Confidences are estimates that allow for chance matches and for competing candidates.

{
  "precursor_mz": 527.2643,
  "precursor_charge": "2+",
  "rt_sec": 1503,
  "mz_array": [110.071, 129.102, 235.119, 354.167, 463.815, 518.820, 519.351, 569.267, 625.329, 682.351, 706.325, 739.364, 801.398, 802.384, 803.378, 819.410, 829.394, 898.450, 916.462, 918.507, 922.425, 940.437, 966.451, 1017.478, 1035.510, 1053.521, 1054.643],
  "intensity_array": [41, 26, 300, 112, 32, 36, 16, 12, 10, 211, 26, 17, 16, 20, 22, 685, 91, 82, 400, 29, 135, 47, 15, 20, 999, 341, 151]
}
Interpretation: HPHGSYSRL 99%
PTMs: none
Elemental formula: C46H68N16O13
Theoretical neutral mass: 1052.5152 Da
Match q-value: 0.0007
Peak identities: immonium H at 110.071, b2 at 235.119, b3-H2O at 354.167, y5 at 625.329, y6 at 682.351, y7-H2O at 801.398, y7-NH3 at 802.384, y7 at 819.410, y8-H2O at 898.450, y8 at 916.462, b8 at 922.425, parent at 1053.521

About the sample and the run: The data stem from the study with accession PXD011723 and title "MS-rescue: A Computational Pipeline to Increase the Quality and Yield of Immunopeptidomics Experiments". Source species: Homo sapiens. The workflow contained no protease digestion step. The data come from Orbitrap Fusion Lumos.